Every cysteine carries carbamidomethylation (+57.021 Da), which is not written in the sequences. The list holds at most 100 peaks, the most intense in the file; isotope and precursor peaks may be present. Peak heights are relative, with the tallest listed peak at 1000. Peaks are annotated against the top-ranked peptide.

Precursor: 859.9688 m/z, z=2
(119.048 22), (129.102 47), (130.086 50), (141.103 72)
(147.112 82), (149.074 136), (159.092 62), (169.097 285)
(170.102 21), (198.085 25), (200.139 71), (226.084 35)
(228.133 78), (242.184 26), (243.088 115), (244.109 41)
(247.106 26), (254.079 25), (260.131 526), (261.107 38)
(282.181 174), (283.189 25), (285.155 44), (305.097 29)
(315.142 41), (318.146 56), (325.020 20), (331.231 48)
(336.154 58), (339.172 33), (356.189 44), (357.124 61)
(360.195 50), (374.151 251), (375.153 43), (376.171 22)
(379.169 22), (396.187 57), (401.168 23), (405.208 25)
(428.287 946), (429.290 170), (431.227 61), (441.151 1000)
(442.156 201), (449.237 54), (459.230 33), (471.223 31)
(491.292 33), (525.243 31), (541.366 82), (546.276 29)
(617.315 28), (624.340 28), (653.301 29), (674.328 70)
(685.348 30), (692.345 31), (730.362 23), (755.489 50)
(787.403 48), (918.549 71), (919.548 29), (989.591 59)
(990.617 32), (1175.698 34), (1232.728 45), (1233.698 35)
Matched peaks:
- y1, 147.11
- y3, 331.23
- y4, 428.29
- y5, 541.37
- y7, 755.49
- y8, 918.55
- y9, 989.59
- y10, 1175.70
- y11, 1232.73
- b3, 374.15
- y1-H2O, 129.10
- y1-NH3, 130.09
- y2-H2O, 242.18
- b3-NH3, 357.12
- internal-IPA, 282.18
- internal-NLG, 285.16
- internal-GWA, 315.14
- internal-AYT-H2O, 318.15
- internal-AYT, 336.15
- internal-QNL, 356.19
- internal-AYTL, 449.24
- immonium W, 159.09
- b3 iso1, 375.15
- y4 iso1, 429.29
- y8 iso1, 919.55
Best match: MQNLGWAYTLIPAIK - high, 99%
Modified residues: none | Chemical formula: C81H127N19O20S | Theoretical neutral mass: 1717.9225 Da | Intensity explained: 42% | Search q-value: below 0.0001 | Neutral mass: 1717.923 Da | Order not shown by the fragments: M1-N3, T9-L10, A13-I14

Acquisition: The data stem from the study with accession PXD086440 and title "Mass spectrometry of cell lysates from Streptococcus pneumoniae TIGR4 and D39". Species in the dataset: Streptococcus pneumoniae TIGR4 and Streptococcus pneumoniae D39. Conditions of this sample: strain: TIGR4; genotype: wild type; material: cell lysate; extract: size-exclusion fractions 4-5, >10 kDa, SDS-PAGE band. Enzyme: trypsin. Acquisition was done on Q Exactive HF.